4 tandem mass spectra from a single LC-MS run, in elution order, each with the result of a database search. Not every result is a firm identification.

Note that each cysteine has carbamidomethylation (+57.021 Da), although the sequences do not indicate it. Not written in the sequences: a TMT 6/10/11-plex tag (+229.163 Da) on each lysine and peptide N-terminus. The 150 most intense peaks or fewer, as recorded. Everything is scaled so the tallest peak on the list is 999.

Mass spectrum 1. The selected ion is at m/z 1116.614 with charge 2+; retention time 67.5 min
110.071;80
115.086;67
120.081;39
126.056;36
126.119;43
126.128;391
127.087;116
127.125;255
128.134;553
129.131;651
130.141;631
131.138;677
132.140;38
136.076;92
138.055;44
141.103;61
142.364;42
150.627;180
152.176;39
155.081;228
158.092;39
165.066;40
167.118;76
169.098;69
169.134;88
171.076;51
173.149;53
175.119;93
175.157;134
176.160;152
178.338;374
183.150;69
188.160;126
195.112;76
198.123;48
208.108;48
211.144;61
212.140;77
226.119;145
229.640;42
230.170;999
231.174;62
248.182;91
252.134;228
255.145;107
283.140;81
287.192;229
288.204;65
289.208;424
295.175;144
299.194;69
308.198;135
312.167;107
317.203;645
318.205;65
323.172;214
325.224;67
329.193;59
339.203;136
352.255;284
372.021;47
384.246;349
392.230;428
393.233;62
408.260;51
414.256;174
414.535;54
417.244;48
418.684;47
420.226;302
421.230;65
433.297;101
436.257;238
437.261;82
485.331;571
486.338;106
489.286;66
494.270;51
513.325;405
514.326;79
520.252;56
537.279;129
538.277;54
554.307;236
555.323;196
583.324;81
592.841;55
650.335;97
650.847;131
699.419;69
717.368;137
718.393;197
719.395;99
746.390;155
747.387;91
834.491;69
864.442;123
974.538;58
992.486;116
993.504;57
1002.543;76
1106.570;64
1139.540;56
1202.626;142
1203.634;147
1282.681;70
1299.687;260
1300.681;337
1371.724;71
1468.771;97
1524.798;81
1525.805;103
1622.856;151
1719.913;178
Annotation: immonium F at 120.081, reporter at 126.119, reporter at 126.128, reporter at 127.125, reporter at 128.134, reporter at 129.131, reporter at 130.141, reporter at 131.138, reporter iso1 at 132.140, immonium Y at 136.076, y1-NH3 at 158.092, y1 at 175.119, internal-GPA at 226.119, whole tag at 230.170, whole tag iso1 at 231.174, internal-PPG at 252.134, y2-NH3 at 255.145, internal-PQG at 283.140, a1 at 289.208, internal-PPL at 308.198, y3-NH3 at 312.167, b1 at 317.203, b1 iso1 at 318.205, internal-PGPA at 323.172, y3 at 329.193, b2 at 414.256, internal-PPGPA at 420.226, internal-PPGPA iso1 at 421.230, a3 at 485.331, a3 iso1 at 486.338, b3 at 513.325, b3 iso1 at 514.326, y5-NH3 at 537.279, y5 at 554.307, y11++ at 650.847, y6 at 717.368, y7 at 864.442, y8 at 993.504, y9 at 1106.570, y10 at 1203.634, y11 at 1300.681, y12 at 1371.724, y13 at 1468.771, y14 at 1525.805, y15 at 1622.856, y16 at 1719.913
Top hit: SPVPPGPAPPLQ[Deamidated]FYPQGPR
Match confidence: 80%

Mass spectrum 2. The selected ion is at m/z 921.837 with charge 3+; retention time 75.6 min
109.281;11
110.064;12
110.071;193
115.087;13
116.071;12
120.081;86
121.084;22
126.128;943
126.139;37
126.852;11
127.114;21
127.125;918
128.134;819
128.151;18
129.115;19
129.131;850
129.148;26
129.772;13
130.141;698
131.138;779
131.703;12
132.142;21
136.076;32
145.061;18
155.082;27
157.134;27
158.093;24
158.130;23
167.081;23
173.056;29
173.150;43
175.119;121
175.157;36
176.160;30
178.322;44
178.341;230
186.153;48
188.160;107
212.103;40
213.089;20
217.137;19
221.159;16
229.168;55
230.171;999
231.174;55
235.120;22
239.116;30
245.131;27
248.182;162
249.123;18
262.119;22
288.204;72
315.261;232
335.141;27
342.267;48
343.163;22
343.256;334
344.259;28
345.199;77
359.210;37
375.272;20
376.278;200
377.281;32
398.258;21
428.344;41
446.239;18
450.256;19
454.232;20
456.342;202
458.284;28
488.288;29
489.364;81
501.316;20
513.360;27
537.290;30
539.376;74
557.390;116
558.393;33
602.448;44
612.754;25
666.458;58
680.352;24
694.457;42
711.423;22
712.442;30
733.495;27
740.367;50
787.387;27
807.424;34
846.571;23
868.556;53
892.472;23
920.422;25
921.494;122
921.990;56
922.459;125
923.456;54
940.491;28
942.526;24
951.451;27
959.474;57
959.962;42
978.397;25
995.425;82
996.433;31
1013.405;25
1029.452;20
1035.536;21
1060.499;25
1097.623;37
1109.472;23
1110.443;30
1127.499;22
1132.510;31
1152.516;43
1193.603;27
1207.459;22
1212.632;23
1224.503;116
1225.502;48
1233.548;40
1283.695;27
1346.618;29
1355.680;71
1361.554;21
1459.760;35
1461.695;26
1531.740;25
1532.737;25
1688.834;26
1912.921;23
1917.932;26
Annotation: immonium H at 110.071, immonium F at 120.081, immonium F iso1 at 121.084, reporter at 126.128, reporter at 127.125, reporter at 128.134, reporter at 129.131, reporter at 130.141, reporter at 131.138, reporter iso1 at 132.142, whole tag at 230.171, whole tag iso1 at 231.174, a1 at 315.261, internal-LDN at 343.163, b1 at 343.256, b1 iso1 at 344.259, y1 at 376.278, y1 iso1 at 377.281, a2 at 428.344, b2 at 456.342, y2 at 489.364, b3-H2O at 539.376, b3 at 557.390, b3 iso1 at 558.393, y3 at 602.448, a4 at 666.458, b4 at 694.457, y4 at 733.495, y5 at 846.571, b15++ at 959.474, y16++ at 1035.536, y7 at 1097.623, b15 at 1917.932
Top hit: IITHPNFNGNTLDNDIMLIK with a sodium ion in place of a proton (+21.982 Da); the site is not settled
Match confidence: 90%

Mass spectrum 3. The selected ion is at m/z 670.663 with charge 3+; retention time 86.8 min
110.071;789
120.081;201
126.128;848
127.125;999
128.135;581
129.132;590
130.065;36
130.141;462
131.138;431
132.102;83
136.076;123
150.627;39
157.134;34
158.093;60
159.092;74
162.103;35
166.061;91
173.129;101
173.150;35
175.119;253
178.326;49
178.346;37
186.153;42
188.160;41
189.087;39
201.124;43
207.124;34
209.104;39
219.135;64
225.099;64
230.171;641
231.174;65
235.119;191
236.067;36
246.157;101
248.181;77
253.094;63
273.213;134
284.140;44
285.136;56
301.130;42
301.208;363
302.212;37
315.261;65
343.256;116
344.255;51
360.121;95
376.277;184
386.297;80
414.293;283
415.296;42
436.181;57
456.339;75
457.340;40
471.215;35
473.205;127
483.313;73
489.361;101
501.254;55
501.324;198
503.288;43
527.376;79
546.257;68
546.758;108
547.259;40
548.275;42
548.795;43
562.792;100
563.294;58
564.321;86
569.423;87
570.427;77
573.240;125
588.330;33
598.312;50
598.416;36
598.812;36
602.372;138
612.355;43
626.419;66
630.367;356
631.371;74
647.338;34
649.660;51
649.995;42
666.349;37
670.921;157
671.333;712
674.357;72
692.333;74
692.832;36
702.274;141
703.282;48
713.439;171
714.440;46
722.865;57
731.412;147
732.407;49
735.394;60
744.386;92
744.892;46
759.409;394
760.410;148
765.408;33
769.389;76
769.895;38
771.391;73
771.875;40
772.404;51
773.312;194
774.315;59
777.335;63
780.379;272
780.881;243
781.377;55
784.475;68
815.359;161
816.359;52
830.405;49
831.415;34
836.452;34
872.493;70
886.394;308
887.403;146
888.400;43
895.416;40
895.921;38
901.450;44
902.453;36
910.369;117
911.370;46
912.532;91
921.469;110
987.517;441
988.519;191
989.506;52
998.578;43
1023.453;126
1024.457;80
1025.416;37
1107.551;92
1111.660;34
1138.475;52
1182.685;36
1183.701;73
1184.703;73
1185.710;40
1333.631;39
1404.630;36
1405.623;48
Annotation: immonium H at 110.071, reporter at 126.128, reporter at 127.125, reporter at 128.135, reporter at 129.132, reporter at 130.141, reporter at 131.138, y1 at 132.102, internal-TS at 189.087, y2-H2O at 201.124, internal-HA at 209.104, y2 at 219.135, internal-DH-CO at 225.099, whole tag at 230.171, whole tag iso1 at 231.174, internal-DH at 253.094, a1 at 273.213, b1 at 301.208, b1 iso1 at 302.212, a2 at 386.297, b2 at 414.293, b2 iso1 at 415.296, internal-ALND[Cation:Na] at 436.181, b3-H2O at 483.313, b3 at 501.324, b8++ at 562.792, b8++ iso1 at 563.294, b9++ at 598.312, b9++ iso1 at 598.812, a4 at 602.372, b4-H2O at 612.355, b4 at 630.367, b4 iso1 at 631.371, y6 at 702.274, y6 iso1 at 703.282, a5 at 731.412, b5 at 759.409, b5 iso1 at 760.410, b12++ at 780.379, b12++ iso1 at 780.881, b12++ iso2 at 781.377, y7 at 815.359, y7 iso1 at 816.359, b6 at 872.493, y8 at 886.394, y8 iso1 at 887.403, y8 iso2 at 888.400, b7 at 987.517, b7 iso1 at 988.519, y9 at 1023.453, y9 iso1 at 1024.457, y10 at 1138.475
Top hit: AISEELDHALNDMTSI with a sodium ion in place of a proton (+21.982 Da); the site is not settled
Match confidence: 90%

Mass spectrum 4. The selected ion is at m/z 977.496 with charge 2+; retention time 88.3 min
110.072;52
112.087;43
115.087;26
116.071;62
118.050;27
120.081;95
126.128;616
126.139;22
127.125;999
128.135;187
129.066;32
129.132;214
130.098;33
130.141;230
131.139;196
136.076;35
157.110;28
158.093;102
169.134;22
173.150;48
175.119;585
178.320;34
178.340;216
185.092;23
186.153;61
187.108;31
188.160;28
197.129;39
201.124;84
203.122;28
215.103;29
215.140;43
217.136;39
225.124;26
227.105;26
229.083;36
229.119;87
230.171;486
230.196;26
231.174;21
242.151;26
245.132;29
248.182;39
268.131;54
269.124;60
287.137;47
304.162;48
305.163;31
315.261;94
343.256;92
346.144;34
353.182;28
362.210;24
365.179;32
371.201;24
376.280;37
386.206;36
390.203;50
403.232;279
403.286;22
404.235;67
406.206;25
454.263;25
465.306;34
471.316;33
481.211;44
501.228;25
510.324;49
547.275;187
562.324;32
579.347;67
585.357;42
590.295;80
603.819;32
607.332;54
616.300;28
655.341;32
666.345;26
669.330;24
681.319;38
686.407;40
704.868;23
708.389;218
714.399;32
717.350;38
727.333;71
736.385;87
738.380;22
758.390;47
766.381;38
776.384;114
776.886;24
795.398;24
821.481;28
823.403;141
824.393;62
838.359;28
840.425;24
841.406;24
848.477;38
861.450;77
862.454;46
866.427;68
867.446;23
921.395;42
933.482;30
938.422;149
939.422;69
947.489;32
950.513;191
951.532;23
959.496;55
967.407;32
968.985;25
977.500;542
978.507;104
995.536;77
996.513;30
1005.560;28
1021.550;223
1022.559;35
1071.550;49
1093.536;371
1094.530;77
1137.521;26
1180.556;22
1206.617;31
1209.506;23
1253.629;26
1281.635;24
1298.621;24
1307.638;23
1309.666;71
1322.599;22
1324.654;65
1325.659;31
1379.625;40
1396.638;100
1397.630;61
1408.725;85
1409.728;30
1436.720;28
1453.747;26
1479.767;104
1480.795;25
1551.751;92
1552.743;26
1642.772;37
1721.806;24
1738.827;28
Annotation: immonium R-NH3 at 112.087, reporter at 126.128, reporter at 127.125, reporter at 128.135, reporter at 129.132, reporter at 130.141, reporter at 131.139, y1-H2O at 157.110, y1-NH3 at 158.093, y1 at 175.119, whole tag at 230.171, whole tag iso1 at 231.174, y2-NH3 at 287.137, y2 at 304.162, a1 at 315.261, b1 at 343.256, internal-MVD at 346.144, y3-NH3 at 386.206, y3 at 403.232, y3 iso1 at 404.235, b2 at 471.316, y4-NH3 at 501.228, b3 at 585.357, a4 at 708.389, b4 at 736.385, y7 at 861.450, y7 iso1 at 862.454, prec-NH3++ at 968.985, prec++ at 977.500, b7 at 1093.536, b7 iso1 at 1094.530, b8 at 1206.617, b10 at 1436.720, b11 at 1551.751, b11 iso1 at 1552.743
Top hit: LQNEIEDLMVDVER, carrying a sodium ion in place of a proton (+21.982 Da) at an undetermined site
Match confidence: 90%

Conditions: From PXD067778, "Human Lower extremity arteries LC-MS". Sample source (organism): Homo sapiens. Lower extremity artery tissue from amputations; proteins digested and TMT6-labelled, pooled, analysed by LC-MS/MS on a TripleTOF 5600 with a 95 min gradient, two repeat injections. The digest was prepared with trypsin. Fragmentation by HCD; spectra measured on TripleTOF 5600.